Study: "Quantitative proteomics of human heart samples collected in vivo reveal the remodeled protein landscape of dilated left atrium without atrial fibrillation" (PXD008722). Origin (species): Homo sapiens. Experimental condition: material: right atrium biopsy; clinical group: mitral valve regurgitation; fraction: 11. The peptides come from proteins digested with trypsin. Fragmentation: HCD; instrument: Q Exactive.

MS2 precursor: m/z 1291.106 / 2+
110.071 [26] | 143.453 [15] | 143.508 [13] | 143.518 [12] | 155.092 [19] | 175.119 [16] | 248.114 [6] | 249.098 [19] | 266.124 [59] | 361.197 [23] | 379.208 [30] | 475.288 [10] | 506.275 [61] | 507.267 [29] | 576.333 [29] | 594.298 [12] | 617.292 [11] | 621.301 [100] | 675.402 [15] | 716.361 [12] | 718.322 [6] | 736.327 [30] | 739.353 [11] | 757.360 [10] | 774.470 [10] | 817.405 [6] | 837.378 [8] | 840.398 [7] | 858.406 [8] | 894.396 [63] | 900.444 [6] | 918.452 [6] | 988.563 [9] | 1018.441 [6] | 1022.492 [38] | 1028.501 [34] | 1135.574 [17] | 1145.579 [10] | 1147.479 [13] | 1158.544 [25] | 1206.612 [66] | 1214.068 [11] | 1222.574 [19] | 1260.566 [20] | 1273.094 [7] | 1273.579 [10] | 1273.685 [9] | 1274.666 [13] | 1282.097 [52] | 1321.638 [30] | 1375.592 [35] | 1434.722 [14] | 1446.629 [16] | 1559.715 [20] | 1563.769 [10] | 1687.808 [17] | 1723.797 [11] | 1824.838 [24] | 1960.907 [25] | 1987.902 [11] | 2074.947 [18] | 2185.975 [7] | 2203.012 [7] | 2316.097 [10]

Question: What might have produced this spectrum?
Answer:
  HQIQSYTC(cam)EIDALKGTN(deam)DSLMR: 0.99

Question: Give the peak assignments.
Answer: 110.071 -> Imm-H, 175.119 -> y1, 248.114 -> b2-H2O, 249.098 -> b2-NH3, 266.124 -> b2, 361.197 -> b3-H2O, 379.208 -> b3, 506.275 -> y4, 507.267 -> b4, 594.298 -> b5, 621.301 -> y5, 718.322 -> y6-H2O, 736.327 -> y6, 739.353 -> b6-H2O, 757.360 -> b6, 837.378 -> y7, 840.398 -> b7-H2O, 858.406 -> b7, 894.396 -> y8, 1018.441 -> b8, 1022.492 -> y9, 1135.574 -> y10, 1147.479 -> b9, 1158.544 -> y20++, 1206.612 -> y11, 1214.068 -> y21-NH3++, 1222.574 -> y21++, 1260.566 -> b10, 1282.097 -> p-H2O++, 1321.638 -> y12, 1375.592 -> b11, 1434.722 -> y13, 1446.629 -> b12, 1559.715 -> b13, 1563.769 -> y14, 1687.808 -> b14, 1723.797 -> y15, 1824.838 -> y16, 1960.907 -> b17, 1987.902 -> y17, 2074.947 -> y18, 2185.975 -> y19-NH3, 2203.012 -> y19, 2316.097 -> y20

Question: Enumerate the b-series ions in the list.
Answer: b2, b3, b4, b5, b6, b7, b8, b9, b10, b11, b12, b13, b14 and b17.

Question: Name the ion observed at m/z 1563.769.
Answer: The signal at m/z 1563.769 is annotated y14: the last 14 residues (EIDALKGTNDSLMR), charge 1+.

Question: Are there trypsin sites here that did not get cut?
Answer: 1 missed, following K14.

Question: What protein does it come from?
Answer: Desmin (DES, P17661), residues 326 to 347.